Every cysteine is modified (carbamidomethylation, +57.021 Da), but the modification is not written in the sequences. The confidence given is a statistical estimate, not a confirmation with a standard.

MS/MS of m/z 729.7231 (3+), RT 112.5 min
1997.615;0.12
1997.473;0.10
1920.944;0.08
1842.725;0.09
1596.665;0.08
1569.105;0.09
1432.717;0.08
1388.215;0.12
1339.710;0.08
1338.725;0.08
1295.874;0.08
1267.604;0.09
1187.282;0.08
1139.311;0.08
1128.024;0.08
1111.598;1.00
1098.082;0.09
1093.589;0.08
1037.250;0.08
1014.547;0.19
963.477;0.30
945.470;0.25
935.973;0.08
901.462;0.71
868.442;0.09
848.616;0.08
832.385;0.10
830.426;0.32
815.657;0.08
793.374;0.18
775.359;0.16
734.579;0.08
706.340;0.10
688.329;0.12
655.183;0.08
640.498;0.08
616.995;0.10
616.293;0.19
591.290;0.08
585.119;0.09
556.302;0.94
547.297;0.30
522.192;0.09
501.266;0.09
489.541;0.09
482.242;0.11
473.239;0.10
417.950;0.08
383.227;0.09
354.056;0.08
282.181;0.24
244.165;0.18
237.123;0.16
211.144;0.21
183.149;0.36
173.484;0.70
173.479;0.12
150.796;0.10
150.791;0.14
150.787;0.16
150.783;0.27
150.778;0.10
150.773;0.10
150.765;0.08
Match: TYEQALSLGIPLATLDEQPK (99%)
PTMs: none
Chemical formula: C98H159N23O33
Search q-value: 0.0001
Organism: Chlamydomonas reinhardtii
Neutral mass: 2186.147 Da
Peaks accounted for: [(183.149, "int. IP-CO"), (211.144, "int. IP"), (237.123, "a2"), (244.165, "y2"), (282.181, "int. PLA"), (383.227, "int. PLAT"), (501.266, "y4"), (547.297, "y10-H2O^2"), (556.302, "y10^2"), (616.293, "y5"), (688.329, "b6-H2O"), (706.340, "b6"), (775.359, "b7-H2O"), (793.374, "b7"), (830.426, "y7"), (901.462, "y8"), (945.470, "b9-H2O"), (963.477, "b9"), (1014.547, "y9"), (1093.589, "y10-H2O"), (1111.598, "y10")]

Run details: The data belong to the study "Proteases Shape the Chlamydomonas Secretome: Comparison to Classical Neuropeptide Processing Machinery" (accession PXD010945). The material is from Chlamydomonas reinhardtii. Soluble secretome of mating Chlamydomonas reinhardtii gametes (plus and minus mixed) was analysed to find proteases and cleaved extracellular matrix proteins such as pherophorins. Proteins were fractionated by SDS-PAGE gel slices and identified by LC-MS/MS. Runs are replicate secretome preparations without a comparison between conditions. Conditions of this sample: material: soluble secretome of mating gametes; extract: SDS-PAGE gel slice, tryptic digest. Proteins were proteolysed with trypsin. MS2 spectra: HCD, acquired on Orbitrap Fusion.